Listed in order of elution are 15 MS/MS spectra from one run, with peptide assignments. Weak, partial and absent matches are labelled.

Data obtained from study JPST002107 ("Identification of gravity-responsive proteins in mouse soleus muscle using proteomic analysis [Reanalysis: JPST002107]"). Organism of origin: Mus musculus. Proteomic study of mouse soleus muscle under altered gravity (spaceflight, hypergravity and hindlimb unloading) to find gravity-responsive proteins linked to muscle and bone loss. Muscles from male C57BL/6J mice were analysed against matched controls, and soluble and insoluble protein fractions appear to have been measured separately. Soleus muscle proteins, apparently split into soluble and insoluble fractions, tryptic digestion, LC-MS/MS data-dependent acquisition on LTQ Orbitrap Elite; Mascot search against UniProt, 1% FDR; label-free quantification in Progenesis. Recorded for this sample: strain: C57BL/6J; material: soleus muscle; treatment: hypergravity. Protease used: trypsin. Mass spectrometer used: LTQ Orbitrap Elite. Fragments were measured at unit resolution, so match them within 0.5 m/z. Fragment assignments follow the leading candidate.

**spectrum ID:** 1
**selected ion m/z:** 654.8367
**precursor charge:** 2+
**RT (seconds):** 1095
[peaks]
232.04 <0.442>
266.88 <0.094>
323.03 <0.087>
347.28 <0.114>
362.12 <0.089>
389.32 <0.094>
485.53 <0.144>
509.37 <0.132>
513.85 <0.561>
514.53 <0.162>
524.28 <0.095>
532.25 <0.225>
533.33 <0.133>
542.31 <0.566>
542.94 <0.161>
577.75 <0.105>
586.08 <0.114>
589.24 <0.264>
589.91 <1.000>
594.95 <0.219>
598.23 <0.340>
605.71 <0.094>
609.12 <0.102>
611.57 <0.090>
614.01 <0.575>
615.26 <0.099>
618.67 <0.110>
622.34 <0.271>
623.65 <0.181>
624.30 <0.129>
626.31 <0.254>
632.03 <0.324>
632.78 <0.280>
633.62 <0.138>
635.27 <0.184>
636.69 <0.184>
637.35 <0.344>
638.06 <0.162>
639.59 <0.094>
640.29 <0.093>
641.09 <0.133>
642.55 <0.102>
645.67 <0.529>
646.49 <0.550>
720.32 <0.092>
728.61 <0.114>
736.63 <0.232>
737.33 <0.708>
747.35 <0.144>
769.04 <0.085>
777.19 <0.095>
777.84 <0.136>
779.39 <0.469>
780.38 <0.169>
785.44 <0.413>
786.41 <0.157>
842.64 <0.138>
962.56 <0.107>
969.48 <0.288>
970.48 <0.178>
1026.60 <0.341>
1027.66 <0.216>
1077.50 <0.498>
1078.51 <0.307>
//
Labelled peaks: 232.04 y2 +GR, 347.28 y3 +D, 532.25 y4 +K[+57.0215], 589.24 y5 +G, 785.44 y7 +PV, 1026.60 y10 +PSG, 513.85 y10^2, 542.31 y11^2 +G, 577.75 y12^2 +A, 626.31 y13^2 +P, 524.28 b7, 720.32 b9 +PV, 962.56 b11 +GK[+57.0215], 1077.50 b12 +D, 362.12 b5-H2O, 645.67 precursor-H2O^2, 786.41 y7 iso1, 1027.66 y10 iso1, 1078.51 b12 iso1
Proposed peptides:
1. GPAGPSGPVGK[+57.0215]DGR - very likely
Elemental formula: C54H89N19O19 | Bonds covered: 9 of 13 | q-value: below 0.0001 | Stretches of unproven order: P5-G7, P8-V9, G13-R14

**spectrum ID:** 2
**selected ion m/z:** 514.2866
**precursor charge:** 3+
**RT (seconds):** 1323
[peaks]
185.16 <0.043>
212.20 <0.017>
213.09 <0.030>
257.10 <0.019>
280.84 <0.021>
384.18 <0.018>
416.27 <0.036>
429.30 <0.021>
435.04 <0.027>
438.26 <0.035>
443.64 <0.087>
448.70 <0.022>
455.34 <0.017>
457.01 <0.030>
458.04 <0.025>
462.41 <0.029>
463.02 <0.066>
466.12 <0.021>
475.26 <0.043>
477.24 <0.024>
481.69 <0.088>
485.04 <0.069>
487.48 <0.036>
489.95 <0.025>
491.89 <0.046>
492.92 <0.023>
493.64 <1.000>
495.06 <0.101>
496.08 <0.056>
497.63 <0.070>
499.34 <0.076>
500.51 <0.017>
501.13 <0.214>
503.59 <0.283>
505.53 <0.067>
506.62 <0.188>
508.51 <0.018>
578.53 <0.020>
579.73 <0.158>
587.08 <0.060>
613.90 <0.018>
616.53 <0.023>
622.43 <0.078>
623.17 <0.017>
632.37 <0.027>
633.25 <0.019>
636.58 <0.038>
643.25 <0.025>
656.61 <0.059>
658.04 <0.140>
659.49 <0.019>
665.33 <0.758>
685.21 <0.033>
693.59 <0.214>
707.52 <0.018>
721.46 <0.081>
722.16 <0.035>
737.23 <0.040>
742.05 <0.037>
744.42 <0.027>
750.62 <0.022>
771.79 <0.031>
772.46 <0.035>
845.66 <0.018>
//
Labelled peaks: 503.59 y4, 632.37 y5 +E, 579.73 y9^2, 636.58 y10^2 +N, 665.33 y11^2 +G, 443.64 y11^3, 721.46 y12^2 +L, 481.69 y12^3, 213.09 b2 +VL, 185.16 a2
Proposed peptides:
1. VLGNPK[+57.0215]NEELKSR - likely

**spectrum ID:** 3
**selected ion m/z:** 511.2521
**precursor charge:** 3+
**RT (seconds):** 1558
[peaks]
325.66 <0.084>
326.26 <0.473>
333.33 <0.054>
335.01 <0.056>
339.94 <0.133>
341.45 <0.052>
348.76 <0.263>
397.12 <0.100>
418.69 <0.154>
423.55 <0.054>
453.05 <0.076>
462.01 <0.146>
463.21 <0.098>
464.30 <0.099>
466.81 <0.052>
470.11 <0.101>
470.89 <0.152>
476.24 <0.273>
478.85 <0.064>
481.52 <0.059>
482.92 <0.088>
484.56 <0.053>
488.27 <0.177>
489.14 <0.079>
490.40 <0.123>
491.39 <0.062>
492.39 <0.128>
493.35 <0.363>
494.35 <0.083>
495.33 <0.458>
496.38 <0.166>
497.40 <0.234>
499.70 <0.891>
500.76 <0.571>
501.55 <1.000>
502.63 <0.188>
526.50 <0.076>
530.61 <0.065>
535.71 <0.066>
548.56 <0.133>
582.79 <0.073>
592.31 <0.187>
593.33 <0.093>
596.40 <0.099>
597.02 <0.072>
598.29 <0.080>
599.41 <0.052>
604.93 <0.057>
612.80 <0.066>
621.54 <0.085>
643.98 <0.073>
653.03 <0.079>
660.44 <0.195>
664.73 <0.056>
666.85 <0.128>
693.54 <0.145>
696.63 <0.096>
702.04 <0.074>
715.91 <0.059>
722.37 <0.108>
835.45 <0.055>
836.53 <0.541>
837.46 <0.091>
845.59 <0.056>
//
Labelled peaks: 333.33 y3 +N[+0.9840]AK, 464.30 y4 +M, 722.37 y6 +EE, 836.53 y7 +N, 418.69 y7^2, 596.40 y11^2, 653.03 y12^2 +L, 341.45 b3 +KVL, 348.76 b7^2, 470.11 b9^2 +NE, 495.33 b5-NH3, 339.94 b7-H2O^2, 693.54 b13^2 or y13-H2O^2, 496.38 b5-NH3 iso1, 837.46 y7 iso1
Proposed peptides:
1. KVLGNPSNEEMN[+0.9840]AK - likely
2. KVLGNPSN[+0.9840]EEMNAK - long shot
Too few site-determining ions to place the modification firmly.

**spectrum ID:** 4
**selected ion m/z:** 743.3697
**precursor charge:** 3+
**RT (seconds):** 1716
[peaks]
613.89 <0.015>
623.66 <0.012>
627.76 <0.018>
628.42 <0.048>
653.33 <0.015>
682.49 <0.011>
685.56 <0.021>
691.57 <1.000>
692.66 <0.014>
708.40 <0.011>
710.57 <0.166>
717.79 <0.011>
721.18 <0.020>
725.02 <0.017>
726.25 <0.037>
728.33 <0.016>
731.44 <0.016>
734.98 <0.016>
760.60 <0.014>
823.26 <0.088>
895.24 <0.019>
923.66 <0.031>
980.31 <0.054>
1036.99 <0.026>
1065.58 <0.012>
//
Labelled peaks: no ion series assigned
Proposed peptides: no confident match

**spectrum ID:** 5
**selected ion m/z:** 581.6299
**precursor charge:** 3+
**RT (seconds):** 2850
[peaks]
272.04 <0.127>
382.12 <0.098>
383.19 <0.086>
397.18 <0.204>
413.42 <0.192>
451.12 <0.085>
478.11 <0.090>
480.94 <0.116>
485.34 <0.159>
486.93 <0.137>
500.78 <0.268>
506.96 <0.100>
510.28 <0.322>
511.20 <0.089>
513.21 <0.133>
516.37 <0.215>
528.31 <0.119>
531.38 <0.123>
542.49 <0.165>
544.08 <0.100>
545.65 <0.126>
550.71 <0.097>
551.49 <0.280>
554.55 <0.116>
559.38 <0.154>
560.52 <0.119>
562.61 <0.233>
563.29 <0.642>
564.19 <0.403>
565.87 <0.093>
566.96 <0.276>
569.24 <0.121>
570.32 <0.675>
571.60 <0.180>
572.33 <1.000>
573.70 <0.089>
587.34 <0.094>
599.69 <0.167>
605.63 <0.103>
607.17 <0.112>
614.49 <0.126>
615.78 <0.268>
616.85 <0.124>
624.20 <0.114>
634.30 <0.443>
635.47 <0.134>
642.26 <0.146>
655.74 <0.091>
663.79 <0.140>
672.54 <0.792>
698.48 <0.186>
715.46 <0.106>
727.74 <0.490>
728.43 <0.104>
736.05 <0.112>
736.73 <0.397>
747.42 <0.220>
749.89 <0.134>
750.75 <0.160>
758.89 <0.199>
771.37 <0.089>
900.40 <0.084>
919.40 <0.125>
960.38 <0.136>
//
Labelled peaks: 516.37 y4, 587.34 y5 +A, 715.46 y6 +Q, 486.93 y8^2 +EQ, 551.49 y9^2 +E, 615.78 y10^2 +E, 672.54 y11^2 +L, 736.73 y12^2 +Q, 272.04 b2 +C[+39.9949]K, 513.21 b4 +QL, 642.26 b5 +E, 771.37 b6 +E, 900.40 b7 +E, 614.49 b10^2 +QQA, 382.12 b3-H2O
Proposed peptides:
1. C[+39.9949]KQLEEEQQALQKK - likely

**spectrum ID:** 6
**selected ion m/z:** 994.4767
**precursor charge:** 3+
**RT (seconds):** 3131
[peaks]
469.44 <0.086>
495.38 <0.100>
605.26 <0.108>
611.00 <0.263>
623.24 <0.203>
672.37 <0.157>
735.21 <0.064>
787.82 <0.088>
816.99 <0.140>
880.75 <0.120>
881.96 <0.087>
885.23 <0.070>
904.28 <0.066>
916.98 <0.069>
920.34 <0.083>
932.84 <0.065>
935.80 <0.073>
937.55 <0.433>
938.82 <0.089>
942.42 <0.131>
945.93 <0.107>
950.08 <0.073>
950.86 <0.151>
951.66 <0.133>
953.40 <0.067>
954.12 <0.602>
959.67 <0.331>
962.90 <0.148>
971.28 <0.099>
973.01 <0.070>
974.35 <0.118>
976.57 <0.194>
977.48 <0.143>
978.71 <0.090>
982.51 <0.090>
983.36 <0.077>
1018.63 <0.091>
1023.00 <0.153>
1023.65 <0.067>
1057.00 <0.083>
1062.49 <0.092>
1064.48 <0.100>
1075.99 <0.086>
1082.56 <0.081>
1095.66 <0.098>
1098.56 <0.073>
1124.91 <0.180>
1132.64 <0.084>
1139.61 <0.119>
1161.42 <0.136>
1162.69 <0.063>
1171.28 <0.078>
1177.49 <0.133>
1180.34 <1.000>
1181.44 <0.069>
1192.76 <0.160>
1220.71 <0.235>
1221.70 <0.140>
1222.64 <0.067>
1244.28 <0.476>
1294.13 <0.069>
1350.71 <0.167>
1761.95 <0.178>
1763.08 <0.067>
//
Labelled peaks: 937.55 y10, 469.44 y10^2, 1220.71 y13 +PGE, 611.00 y13^2, 787.82 y17^2, 880.75 y19^2 +QG, 954.12 y20^2 +F, 982.51 y21^2 +G, 1180.34 y25^2, 1244.28 y27^2 +GA, 495.38 b6, 623.24 b8 +GA, 1018.63 b12, 1350.71 b15 +GFQ, 1761.95 b20, 1023.00 b23^2 +PGE, 1171.28 y25-H2O^2, 1062.49 b24-H2O^2, 1221.70 y13 iso1, 1763.08 b20 iso1
Proposed peptides:
1. GPP[+15.9949]GAVGAP[+15.9949]GPQGFQGPAGEPGEPGQTGPAGPR - long shot

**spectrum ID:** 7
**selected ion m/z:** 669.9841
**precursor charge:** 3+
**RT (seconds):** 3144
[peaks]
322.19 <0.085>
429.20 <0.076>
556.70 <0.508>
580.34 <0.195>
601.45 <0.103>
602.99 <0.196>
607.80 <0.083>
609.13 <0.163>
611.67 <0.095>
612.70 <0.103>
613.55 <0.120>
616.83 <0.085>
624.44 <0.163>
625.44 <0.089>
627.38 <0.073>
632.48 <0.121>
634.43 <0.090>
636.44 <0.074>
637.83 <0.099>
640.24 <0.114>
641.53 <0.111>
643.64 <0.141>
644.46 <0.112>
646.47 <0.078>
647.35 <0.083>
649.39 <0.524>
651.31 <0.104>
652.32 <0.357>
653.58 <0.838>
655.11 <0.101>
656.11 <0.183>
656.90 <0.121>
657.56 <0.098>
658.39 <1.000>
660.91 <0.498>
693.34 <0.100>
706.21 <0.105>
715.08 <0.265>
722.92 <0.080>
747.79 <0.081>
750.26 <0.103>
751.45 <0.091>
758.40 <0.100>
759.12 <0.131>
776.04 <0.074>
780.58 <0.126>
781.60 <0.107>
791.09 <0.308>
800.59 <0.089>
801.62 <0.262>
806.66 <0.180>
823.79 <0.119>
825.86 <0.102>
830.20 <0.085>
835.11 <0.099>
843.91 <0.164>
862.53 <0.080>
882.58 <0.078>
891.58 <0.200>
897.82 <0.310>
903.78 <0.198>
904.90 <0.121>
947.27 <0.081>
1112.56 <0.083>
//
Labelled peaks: 322.19 y2 +FR, 580.34 y4 +SK[+43.0058], 693.34 y5 +L, 611.67 y10^2, 776.04 y13^2 +AEE, 627.38 y16^3 +AEE, 601.45 b11^2, 715.08 b13^2 +NL, 758.40 b14^2 +S, 843.91 b15^2 +K[+43.0058], 640.24 b6-H2O, 649.39 b12-H2O^2, 658.39 b12^2 or b6
Proposed peptides:
1. QAEEAEEQANTNLSK[+43.0058]FR - toss-up

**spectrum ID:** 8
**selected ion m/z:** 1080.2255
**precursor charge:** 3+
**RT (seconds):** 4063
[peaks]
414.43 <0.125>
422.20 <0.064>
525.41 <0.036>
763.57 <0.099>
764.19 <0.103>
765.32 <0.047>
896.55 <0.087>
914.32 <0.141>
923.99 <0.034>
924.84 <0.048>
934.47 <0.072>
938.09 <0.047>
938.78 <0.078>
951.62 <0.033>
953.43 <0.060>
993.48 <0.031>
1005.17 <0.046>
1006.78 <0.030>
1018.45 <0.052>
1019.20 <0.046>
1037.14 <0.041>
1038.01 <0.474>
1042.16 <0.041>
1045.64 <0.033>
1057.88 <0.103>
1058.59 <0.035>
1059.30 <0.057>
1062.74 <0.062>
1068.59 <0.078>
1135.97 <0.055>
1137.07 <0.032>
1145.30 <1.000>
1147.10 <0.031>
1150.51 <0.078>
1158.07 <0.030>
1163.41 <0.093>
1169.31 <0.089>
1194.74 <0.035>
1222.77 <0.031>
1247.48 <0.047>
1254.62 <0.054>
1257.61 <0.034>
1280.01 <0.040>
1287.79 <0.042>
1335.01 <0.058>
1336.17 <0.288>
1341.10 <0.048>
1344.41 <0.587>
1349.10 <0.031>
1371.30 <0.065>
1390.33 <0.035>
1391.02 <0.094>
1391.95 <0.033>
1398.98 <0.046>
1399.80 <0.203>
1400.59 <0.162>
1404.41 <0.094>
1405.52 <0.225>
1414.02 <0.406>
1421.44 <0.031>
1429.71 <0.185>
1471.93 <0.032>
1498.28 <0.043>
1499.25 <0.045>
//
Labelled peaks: 414.43 y4, 1038.01 y22^2, 763.57 y24^3 +GR, 951.62 b10, 914.32 b20^2, 1169.31 b25^2, 1254.62 b27^2 +GN, 1498.28 b32^2, 422.20 b5-H2O, 1404.41 b30-H2O^2
Proposed peptides:
1. EGPVGLP[+15.9949]GIDGRP[+15.9949]GPIGPAGPRGEAGNIGFP[+15.9949]GPK - long shot

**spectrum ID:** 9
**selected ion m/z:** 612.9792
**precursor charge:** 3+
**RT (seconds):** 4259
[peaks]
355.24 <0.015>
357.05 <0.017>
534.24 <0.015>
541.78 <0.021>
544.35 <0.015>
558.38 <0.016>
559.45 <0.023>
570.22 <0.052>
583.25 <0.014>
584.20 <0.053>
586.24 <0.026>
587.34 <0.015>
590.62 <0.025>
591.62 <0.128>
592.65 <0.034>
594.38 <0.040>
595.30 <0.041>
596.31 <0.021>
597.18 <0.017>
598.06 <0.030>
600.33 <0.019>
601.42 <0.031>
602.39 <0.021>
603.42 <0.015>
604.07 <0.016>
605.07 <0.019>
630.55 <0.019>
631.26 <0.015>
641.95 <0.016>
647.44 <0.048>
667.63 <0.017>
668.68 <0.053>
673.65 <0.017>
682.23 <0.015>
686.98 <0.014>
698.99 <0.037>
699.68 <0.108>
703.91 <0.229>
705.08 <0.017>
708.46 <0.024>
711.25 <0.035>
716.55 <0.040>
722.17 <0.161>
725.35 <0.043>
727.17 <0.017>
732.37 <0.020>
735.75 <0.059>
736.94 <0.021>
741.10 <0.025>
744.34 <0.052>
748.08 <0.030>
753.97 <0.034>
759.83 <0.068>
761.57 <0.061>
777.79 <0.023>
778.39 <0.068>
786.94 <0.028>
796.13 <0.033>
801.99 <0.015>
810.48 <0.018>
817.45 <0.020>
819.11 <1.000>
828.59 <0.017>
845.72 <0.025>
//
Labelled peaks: 647.44 y10^2, 703.91 y11^2 +L, 761.57 y12^2 +D, 819.11 y13^2 +D
Proposed peptides:
1. SIDDLED[+57.0215]ELYAQKLK - long shot
2. SIDDLEDE[+57.0215]LYAQKLK - long shot
3. SIDDLE[+57.0215]DELYAQKLK - long shot
Too few site-determining ions to place the modification firmly.

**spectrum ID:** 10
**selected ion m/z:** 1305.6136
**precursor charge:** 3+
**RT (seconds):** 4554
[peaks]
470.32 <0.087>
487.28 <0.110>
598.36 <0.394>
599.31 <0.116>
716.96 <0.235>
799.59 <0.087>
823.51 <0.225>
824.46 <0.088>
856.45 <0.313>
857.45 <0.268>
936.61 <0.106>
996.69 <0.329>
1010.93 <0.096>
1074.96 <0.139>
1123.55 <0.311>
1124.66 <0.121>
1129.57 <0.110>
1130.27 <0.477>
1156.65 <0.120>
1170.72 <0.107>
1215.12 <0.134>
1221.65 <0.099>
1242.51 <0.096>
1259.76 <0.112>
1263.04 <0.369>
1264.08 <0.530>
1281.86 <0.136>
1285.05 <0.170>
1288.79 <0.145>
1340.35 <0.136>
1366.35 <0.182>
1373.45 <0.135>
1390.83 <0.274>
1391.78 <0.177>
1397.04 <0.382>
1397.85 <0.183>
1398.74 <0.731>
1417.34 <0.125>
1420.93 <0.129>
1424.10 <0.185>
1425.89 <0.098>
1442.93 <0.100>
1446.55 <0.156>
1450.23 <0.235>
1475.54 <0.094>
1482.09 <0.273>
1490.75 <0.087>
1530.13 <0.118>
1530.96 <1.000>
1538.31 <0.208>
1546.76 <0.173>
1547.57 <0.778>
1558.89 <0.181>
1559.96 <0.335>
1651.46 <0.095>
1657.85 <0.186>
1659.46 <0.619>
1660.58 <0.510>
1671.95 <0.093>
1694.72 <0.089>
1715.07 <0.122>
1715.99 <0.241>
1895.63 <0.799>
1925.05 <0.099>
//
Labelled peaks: 598.36 y5, 823.51 y7 +PQ, 936.61 y8 +L, 1170.72 y10 +SF, 716.96 y12^2 +DF, 1129.57 y21^2, 1263.04 y24^2 +PP[+15.9949]G, 1397.04 y27^2 +PP[+15.9949]G, 1482.09 y29^2 +P[+15.9949]G, 1530.13 y30^2 +P, 1558.89 y31^2 +G, 1715.07 y35^2, 487.28 b5, 856.45 b10, 1123.55 b13 +PP[+15.9949]G, 1390.83 b16 +PP[+15.9949]G, 1657.85 b19 +PP[+15.9949]G, 1925.05 b22 +PP[+15.9949]G, 1242.51 b28^2, 1373.45 b30^2 +DF, 1546.76 b33^2 +SFL, 1659.46 b35^2 +PQ, 470.32 b5-NH3, 599.31 y5 iso1, 824.46 y7 iso1, 1124.66 b13 iso1, 1391.78 b16 iso1
Proposed peptides:
1. GRTGDSGPAGPP[+15.9949]GPP[+15.9949]GPP[+15.9949]GPP[+15.9949]GPPSGGYDFSFLPQPPQEK - long shot

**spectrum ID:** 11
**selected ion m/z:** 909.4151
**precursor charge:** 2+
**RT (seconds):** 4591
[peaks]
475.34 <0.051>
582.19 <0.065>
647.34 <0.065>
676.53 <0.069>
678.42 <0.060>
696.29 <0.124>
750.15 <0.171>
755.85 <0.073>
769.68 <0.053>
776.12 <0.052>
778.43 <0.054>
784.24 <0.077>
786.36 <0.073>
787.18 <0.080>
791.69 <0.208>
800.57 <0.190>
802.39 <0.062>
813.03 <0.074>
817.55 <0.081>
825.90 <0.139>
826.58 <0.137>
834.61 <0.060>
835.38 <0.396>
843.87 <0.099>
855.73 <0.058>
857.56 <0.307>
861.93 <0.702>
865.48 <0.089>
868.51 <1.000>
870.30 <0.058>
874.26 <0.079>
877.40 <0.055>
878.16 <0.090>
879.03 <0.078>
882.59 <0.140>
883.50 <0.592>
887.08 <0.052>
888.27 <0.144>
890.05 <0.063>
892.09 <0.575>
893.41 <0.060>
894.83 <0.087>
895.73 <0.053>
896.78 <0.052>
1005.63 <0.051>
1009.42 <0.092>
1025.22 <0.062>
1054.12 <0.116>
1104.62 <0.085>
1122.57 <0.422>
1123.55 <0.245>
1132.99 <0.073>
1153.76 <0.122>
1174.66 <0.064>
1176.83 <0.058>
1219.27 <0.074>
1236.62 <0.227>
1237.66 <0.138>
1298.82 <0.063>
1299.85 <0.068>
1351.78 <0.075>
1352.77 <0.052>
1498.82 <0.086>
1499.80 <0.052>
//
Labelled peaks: no ion series assigned
Proposed peptides: no reliable match

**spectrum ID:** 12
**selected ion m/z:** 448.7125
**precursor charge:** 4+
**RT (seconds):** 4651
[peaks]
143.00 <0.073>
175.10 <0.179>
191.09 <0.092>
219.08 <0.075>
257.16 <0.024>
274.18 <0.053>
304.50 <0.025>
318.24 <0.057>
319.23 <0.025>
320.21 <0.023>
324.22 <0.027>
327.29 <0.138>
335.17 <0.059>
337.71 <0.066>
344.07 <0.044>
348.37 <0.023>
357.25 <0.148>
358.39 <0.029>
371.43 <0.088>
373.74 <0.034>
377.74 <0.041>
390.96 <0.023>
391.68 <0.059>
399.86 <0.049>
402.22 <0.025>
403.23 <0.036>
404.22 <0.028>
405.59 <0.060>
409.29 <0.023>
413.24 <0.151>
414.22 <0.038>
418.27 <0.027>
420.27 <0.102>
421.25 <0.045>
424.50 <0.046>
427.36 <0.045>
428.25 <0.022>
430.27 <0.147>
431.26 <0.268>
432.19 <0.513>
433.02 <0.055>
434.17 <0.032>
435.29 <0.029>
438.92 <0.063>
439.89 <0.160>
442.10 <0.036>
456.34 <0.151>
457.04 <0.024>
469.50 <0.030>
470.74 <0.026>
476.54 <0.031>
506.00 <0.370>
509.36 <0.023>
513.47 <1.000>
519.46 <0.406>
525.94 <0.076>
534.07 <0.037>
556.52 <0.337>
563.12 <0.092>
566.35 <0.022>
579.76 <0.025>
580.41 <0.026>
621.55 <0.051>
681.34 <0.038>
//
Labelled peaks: 175.10 y1 +R, 456.34 y6^2, 506.00 y7^2 +V, 556.52 y8^2 +T, 371.43 y8^3, 420.27 y9^3 +F, 219.08 b2 +SM, 681.34 b5 +EWF, 432.19 b7-H2O^2, 191.09 a2
Proposed peptides:
1. SMEWFTVIEH[+57.0215]YHR - toss-up
2. SMEWFTVIEHYH[+57.0215]R - long shot
Too few site-determining ions to place the modification firmly.

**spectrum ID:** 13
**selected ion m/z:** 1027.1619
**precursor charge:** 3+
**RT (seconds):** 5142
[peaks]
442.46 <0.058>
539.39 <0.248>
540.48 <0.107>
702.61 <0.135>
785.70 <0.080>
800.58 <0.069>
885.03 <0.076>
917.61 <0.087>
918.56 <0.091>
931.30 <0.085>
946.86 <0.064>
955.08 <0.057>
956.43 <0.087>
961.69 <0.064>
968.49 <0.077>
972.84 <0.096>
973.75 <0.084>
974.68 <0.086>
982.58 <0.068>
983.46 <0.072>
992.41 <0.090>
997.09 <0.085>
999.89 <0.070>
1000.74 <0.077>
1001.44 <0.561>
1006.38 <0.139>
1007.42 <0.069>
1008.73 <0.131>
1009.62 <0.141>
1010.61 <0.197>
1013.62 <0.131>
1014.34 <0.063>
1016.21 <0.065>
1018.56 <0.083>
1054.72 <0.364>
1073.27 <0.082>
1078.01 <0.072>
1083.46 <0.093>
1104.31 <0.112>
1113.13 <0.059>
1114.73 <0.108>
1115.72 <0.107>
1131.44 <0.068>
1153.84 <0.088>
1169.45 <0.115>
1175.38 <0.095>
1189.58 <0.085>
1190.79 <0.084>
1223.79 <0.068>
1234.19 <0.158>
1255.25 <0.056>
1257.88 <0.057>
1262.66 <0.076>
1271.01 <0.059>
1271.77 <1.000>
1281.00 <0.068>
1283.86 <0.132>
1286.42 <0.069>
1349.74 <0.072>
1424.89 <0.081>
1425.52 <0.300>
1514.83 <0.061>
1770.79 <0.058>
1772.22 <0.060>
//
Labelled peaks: no ion series assigned
Proposed peptides: unknown

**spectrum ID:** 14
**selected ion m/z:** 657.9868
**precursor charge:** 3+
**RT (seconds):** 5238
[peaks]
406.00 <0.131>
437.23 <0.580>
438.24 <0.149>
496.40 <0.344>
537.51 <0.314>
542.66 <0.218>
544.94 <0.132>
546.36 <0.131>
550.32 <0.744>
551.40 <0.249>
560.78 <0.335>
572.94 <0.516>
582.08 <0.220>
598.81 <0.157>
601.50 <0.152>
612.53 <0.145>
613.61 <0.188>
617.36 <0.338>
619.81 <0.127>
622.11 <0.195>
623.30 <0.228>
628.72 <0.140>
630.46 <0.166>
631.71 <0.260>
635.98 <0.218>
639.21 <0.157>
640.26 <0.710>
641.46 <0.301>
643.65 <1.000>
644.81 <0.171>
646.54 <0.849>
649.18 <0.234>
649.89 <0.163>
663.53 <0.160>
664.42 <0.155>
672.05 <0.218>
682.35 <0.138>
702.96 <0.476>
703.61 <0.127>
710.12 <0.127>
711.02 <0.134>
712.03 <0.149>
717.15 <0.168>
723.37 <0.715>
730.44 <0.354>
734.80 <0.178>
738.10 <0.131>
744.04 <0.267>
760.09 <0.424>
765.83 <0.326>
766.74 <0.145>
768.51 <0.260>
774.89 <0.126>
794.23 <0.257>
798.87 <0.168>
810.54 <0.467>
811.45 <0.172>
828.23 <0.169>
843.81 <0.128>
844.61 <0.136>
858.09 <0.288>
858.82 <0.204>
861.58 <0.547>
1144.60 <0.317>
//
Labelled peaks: 437.23 y3 +FDR, 550.32 y4 +L, 663.53 y5 +L, 810.54 y6 +F, 598.81 y9^2 +K[+57.0215]EA, 672.05 y10^2 +F, 794.23 y12^2 +ED, 858.09 y13^2 +Q, 546.36 b8^2, 582.08 b9^2 +A, 712.03 b11^2 +FL, 768.51 b12^2 +L, 438.24 y3 iso1, 551.40 y4 iso1, 811.45 y6 iso1
Proposed peptides:
1. EQQEDFK[+57.0215]EAFLLFDR - toss-up
2. EQQEDFKE[+57.0215]AFLLFDR - long shot
Too few site-determining ions to place the modification firmly.

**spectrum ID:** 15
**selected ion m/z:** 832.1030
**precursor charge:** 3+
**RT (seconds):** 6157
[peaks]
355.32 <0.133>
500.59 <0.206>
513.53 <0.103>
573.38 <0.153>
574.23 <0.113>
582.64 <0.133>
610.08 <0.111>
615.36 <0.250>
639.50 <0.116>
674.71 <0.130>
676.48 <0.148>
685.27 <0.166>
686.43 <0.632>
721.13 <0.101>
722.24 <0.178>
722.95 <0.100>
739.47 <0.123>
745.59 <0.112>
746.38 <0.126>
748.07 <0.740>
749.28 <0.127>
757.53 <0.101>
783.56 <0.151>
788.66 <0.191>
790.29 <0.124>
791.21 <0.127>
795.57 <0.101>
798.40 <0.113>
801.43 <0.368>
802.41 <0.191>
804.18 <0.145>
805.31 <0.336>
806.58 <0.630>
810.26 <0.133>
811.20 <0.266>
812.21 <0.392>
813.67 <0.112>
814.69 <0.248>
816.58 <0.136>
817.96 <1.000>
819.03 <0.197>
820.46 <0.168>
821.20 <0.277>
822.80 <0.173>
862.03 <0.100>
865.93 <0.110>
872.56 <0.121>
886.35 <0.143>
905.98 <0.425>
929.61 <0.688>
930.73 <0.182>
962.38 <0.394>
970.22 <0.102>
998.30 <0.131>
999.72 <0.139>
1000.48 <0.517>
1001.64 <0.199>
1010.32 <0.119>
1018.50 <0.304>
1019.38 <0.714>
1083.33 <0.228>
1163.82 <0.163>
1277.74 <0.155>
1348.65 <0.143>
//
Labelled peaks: 615.36 y6, 686.43 y7 +A, 801.43 y8 +D, 872.56 y9 +A, 929.61 y10 +G, 1000.48 y11 +A, 582.64 y12^2 +Y, 1277.74 y13 +N, 639.50 y13^2, 1348.65 y14 +A, 674.71 y14^2, 805.31 y16^2 +LF, 862.03 y17^2 +N, 962.38 y19^2 +LS, 1018.50 y20^2 +L, 999.72 b9, 748.07 b13^2, 812.21 b15^2 +AG, 802.41 y8 iso1, 930.73 y10 iso1, 1001.64 y11 iso1
Proposed peptides:
1. [+43.0058]-SSLKLLSNLFANYAGADAPADKGK - likely
2. SSLK[+43.0058]LLSNLFANYAGADAPADKGK - long shot
Too few site-determining ions to place the modification firmly.